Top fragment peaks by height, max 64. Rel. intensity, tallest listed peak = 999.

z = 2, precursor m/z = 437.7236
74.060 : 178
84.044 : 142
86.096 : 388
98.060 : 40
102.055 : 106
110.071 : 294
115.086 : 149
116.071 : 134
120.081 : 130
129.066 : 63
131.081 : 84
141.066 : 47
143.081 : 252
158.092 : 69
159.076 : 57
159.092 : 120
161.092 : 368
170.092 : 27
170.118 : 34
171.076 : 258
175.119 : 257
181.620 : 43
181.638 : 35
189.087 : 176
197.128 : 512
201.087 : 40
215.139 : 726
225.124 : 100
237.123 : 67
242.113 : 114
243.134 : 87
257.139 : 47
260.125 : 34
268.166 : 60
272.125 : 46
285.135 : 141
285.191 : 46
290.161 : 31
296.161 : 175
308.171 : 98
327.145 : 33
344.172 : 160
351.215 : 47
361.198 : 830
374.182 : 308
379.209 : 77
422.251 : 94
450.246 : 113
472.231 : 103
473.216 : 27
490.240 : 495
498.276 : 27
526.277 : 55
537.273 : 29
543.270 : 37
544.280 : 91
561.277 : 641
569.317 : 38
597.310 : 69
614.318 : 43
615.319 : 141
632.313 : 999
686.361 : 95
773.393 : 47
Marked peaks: 175.119 [y1], 361.198 [y2], 490.240 [y3], 561.277 [y4], 632.313 [y5], 243.134 [b2], 158.092 [y1-NH3], 344.172 [y2-NH3], 472.231 [y3-H2O], 473.216 [y3-NH3], 543.270 [y4-H2O], 225.124 [b2-H2O], 296.161 [b3-H2O], 102.055 [a1], 215.139 [a2], 115.086 [int. AA-CO], 143.081 [int. AA], 201.087 [int. AE], 272.125 [int. AAE], 84.044 [E-H2O immonium], 86.096 [L/I immonium], 159.092 [W immonium]
Top candidate: ELAAEWR (very high)

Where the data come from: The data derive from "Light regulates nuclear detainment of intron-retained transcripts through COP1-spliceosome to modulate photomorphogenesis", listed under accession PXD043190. The sample is from Arabidopsis thaliana. Recorded for this sample: genotype: DCS2 overexpression (YFP tag); treatment: immunoprecipitation bait DCS2 (YFP tag). Cleaved with trypsin. The fragmentation method was HCD, and the measurements were made on Orbitrap Fusion.